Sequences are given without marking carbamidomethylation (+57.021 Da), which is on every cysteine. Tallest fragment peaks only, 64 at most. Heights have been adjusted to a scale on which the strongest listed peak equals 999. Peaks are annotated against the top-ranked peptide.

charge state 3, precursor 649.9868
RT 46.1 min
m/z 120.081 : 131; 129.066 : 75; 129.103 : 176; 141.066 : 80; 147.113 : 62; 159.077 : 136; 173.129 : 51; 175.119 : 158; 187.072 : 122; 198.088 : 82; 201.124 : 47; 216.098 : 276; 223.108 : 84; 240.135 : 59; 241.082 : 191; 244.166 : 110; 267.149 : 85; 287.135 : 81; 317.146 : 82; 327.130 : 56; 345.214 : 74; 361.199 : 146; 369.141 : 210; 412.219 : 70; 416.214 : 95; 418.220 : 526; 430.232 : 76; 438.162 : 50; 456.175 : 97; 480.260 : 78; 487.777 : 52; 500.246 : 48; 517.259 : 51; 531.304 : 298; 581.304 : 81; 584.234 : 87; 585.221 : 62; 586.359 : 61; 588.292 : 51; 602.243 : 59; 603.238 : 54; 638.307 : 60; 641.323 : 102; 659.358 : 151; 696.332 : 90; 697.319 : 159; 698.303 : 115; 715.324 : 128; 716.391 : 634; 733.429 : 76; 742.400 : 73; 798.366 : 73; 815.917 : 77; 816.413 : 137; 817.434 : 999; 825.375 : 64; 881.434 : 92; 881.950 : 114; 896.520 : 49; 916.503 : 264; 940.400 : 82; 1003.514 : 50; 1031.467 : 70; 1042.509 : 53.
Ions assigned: 141.066 int(TG-H2O) | 159.077 int(TG) | 173.129 int(VT-CO) | 175.119 y1 | 198.088 int(QS-H2O) | 201.124 int(VT) | 216.098 int(QS) | 241.082 b2-H2O | 287.135 int(TGQ) | 361.199 y2 | 369.141 b3-H2O | 418.220 y3 | 430.232 int(SQIT) | 456.175 b4-H2O | 531.304 y4 | 584.234 b5-H2O | 585.221 b5-NH3 | 602.243 b5 | 659.358 y5 | 697.319 b6-H2O | 698.303 b6-NH3 | 715.324 b6 | 716.391 y6 | 798.366 b7-H2O | 817.434 y7 | 916.503 y8
Best match: EEQSQITSQ(deam)VTGQIGWR
Conf.: 90%
Also possible: EEQSQITSQVTGQIGWR at M+1 (prob. 10%)
Modified residues: deamidation on Q9
Theoretical neutral mass: 1946.9334 Da
Precursor mass error: +2.7 ppm
Share of listed intensity explained: 63%
Cleavages seen: 10 of 16
Order not fixed by the main ion series: E1-Q5, T7-Q9

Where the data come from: The specimen is from Homo sapiens. The proteins underwent trypsin digestion. How were the ions fragmented? By HCD.